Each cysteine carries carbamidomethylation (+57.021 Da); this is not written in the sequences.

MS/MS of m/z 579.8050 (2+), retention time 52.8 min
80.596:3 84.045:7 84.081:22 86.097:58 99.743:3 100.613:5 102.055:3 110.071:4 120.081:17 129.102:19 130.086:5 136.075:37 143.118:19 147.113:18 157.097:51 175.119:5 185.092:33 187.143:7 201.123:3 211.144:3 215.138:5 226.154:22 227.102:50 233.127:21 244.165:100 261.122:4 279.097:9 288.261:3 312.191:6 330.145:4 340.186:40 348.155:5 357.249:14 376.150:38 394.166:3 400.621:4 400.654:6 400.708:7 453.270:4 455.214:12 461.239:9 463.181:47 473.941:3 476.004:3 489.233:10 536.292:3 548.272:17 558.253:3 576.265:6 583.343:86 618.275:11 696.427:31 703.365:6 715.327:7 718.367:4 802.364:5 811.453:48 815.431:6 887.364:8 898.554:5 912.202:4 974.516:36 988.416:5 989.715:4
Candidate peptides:
* SPYDIPEIPK (confidence 0.99)
Modifications: none
Calculated monoisotopic mass: 1157.5968 Da
Backbone bonds with an ion: 8 of 9
Protein: Titin (A0A5K4F423)
Organism: Schistosoma mansoni
Ions assigned: 84.045 is imm E-H2O | 84.081 is imm K-NH3 | 86.097 is imm L/I | 102.055 is imm E | 129.102 is y1-H2O+ | 130.086 is y1-NH3+ | 136.075 is imm Y | 147.113 is y1+ | 157.097 is a2+ | 185.092 is b2+ | 211.144 is int IP | 226.154 is y2-H2O+ | 227.102 is int PE | 233.127 is int PY-CO | 244.165 is y2+ | 261.122 is int PY | 279.097 is int YD | 330.145 is b3-H2O+ | 340.186 is int IPE | 348.155 is b3+ | 357.249 is y3+ | 376.150 is int PYD | 453.270 is int IPEI | 455.214 is int DIPE | 463.181 is b4+ | 489.233 is int PYDI | 536.292 is y9++ | 548.272 is a5+ | 558.253 is b5-H2O+ | 576.265 is b5+ | 583.343 is y5+ | 696.427 is y6+ | 715.327 is int PYDIPE | 802.364 is b7+ | 811.453 is y7+ | 974.516 is y8+

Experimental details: The biological source of the sample is Schistosoma mansoni. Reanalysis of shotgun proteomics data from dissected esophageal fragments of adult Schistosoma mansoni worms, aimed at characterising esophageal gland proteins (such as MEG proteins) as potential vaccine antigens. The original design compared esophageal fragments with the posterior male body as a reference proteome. Conditions of this sample: material: esophageal fragment of adult worm; time: adult, 45 days after mouse infection. Protein cleavage by trypsin. The mass spectrometer was Q Exactive HF.